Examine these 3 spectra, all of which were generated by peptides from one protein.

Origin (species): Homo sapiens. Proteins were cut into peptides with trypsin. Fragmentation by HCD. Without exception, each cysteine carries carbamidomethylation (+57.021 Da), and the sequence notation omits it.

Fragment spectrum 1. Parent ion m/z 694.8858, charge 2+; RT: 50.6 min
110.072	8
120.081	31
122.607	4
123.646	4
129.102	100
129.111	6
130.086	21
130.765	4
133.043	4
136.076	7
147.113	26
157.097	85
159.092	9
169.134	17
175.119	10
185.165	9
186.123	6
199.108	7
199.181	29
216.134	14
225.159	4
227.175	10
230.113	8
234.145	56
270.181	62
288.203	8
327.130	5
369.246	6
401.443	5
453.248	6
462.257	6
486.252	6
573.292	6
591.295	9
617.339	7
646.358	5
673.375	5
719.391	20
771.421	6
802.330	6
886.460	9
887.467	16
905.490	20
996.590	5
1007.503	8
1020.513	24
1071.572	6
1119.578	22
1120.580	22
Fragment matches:
129.10	a1
157.10	b1
270.18	b2
234.15	y2
147.11	y1
1020.51	y9
1120.58	y10 13C
1119.58	y10
130.09	y1-NH3
905.49	y8
719.39	y6
887.47	y8-H2O
216.13	y2-H2O
591.30	y5
462.26	y4
573.29	y5-H2O
486.25	KELD internal
369.25	b3
453.25	y8++
Putative peptide: [+43.0058]-LIVDSVKELDSK
Conf.: 0.99

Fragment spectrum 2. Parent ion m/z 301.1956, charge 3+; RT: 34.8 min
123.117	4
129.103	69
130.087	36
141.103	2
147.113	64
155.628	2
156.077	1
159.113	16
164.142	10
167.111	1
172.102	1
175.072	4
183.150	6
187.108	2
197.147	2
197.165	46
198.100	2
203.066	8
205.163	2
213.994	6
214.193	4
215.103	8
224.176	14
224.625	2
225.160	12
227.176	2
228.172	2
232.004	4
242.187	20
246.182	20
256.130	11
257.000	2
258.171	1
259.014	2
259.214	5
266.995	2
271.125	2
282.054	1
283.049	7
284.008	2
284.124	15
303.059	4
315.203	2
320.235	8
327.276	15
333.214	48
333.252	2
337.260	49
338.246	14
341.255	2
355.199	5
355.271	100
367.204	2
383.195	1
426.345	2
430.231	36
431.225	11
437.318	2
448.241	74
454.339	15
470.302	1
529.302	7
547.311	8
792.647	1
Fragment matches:
355.27	b3
448.24	y4
129.10	y1-H2O
147.11	y1
337.26	b3-H2O
333.21	y3
430.23	y4-H2O
130.09	y1-NH3
242.19	b2
246.18	y2
159.11	SV-CO internal
327.28	a3
454.34	b4
224.18	b2-H2O
338.25	b3-NH3
225.16	b2-NH3
215.10	VD internal
203.07	DS internal
547.31	y5
529.30	y5-H2O
214.19	a2
175.07	DS-CO internal
187.11	SV internal
228.17	y2-H2O
224.63	y4++
315.20	y3-H2O
426.35	a4
227.18	LI internal
167.11	y3++
Putative peptide: KLIVDSVK
Conf.: 0.99

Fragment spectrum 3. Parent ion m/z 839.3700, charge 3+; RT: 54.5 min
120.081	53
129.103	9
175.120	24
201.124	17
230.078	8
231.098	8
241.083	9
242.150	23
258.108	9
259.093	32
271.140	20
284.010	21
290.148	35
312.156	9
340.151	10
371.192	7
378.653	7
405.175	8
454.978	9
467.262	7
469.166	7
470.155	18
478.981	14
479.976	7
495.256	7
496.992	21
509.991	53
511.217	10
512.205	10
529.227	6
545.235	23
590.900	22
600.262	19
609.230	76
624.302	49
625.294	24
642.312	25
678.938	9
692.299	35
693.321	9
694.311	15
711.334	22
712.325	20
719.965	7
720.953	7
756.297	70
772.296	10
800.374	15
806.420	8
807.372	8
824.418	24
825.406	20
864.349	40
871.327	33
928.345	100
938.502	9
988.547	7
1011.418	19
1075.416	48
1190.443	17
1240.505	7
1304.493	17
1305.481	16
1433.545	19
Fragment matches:
928.35	y8
609.23	y5
756.30	y6
120.08	imm F
624.30	b6-H2O
1075.42	y9
864.35	y8-CH4SO
290.15	y2
692.30	y6-CH4SO
871.33	y7
259.09	b2
642.31	b6
625.29	b6-NH3
175.12	y1
824.42	b8-H2O
242.15	LQ internal
545.24	y5-CH4SO
711.33	b7-H2O
825.41	b8-NH3
712.33	b7-NH3
271.14	VGN internal
1011.42	y9-CH4SO
1433.55	y12
201.12	IS internal
1190.44	y10
1304.49	y11
772.30	y13-H2O++
511.22	b5-H2O
512.21	b5-NH3
340.15	b3-H2O
241.08	b2-H2O
258.11	QE internal
405.18	y3
230.08	ND internal
231.10	a2
378.65	y6++
371.19	LQE internal
529.23	b5
Putative peptide: EEVGNISILQENDFGDFGM[+15.9949]DDR
Conf.: 0.99

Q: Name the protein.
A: Double-strand-break repair protein rad21 homolog (RAD21, O60216).

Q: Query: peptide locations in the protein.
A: EEVGNISILQENDFGDFGMDDR (147-168), KLIVDSVK (323-330), LIVDSVKELDSK (324-335).

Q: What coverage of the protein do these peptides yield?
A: Coverage 6% (35/631 residues).